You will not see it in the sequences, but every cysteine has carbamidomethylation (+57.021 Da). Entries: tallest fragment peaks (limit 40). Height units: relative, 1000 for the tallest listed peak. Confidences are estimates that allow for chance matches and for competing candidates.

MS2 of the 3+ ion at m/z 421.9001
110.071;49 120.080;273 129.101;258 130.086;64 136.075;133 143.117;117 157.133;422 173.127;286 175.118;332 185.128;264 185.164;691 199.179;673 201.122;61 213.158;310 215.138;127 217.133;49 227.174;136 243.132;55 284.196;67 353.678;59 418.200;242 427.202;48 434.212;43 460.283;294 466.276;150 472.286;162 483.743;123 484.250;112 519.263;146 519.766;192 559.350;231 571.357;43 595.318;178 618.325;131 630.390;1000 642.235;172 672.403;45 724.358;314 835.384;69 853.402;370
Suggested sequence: LLALEEEYKR
Match confidence: confident
Modifications: none | Formula: C57H94N14O18 | Calculated mass: 1262.6871 Da | Cleavages seen: 7 of 9 | Protein: Testis-expressed protein 9 (TEX9, Q8N6V9) | Order taken from the database: Y8-K9
Assigned peaks:
199.179  a2
853.402  y6
175.118  y1
724.358  y5
418.200  y6-H2O^2
595.318  y4
466.276  y3
519.263  y8^2
227.174  b2
136.075  imm(Y)
483.743  y7^2
835.384  y6-H2O
353.678  y5-H2O^2
427.202  y6^2

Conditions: Sampled organism(s): Homo sapiens. Fragmentation method: HCD.